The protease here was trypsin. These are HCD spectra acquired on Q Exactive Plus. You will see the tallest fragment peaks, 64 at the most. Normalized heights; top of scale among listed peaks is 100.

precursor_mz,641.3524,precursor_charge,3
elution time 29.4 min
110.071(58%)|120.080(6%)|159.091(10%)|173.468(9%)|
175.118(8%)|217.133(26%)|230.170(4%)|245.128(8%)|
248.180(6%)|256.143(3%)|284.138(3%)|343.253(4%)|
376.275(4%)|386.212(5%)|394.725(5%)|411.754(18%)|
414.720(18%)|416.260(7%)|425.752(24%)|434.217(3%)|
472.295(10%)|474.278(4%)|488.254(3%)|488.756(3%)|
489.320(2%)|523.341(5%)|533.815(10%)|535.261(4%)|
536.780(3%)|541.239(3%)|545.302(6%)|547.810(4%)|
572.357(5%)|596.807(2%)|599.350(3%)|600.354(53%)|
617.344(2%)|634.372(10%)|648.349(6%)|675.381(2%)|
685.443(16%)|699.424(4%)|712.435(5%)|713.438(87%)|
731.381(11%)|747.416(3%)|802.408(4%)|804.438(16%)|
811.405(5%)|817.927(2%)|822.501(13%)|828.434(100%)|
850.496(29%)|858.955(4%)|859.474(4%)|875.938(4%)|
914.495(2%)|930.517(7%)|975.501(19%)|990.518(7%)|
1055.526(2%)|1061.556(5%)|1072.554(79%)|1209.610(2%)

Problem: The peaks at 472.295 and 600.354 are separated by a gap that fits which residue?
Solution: The separation is 128.059, consistent with glutamine (Q) at residue mass 128.059.

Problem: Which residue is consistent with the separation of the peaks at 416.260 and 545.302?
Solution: Observed 129.042, residue mass 129.043, matched to glutamate (E).

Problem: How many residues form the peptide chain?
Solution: The peptide has 13 residues.

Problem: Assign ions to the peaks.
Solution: y6 at 828.43; b4 at 713.44; y8 at 1072.55; imm H at 110.07; b3 at 600.35; b5 at 850.50; int. PF-CO at 217.13; b5^2 at 425.75; y7 at 975.50; y6^2 at 414.72; a4 at 685.44; a5 at 822.50; y5 at 731.38; b2 at 472.30; imm W at 159.09; y1 at 175.12; int. PF at 245.13; y3 at 416.26; b6-NH3 at 930.52; y4 at 545.30; imm F at 120.08; y6-NH3 at 811.41; a3 at 572.36; b7^2 at 547.81; b6^2 at 474.28; tag ion at 230.17; b1 at 343.25; int. PW-CO at 256.14; y7^2 M+1 at 488.76; int. PW at 284.14; y8^2 at 536.78; y7^2 at 488.25; int. PWEQ at 541.24; y8-NH3 at 1055.53; y9 at 1209.61; b11^2 at 817.93

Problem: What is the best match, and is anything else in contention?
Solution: (tmt)-IEQLHPFPWEQLR [firm, 99%]

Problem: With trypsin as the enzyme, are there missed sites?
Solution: None were missed.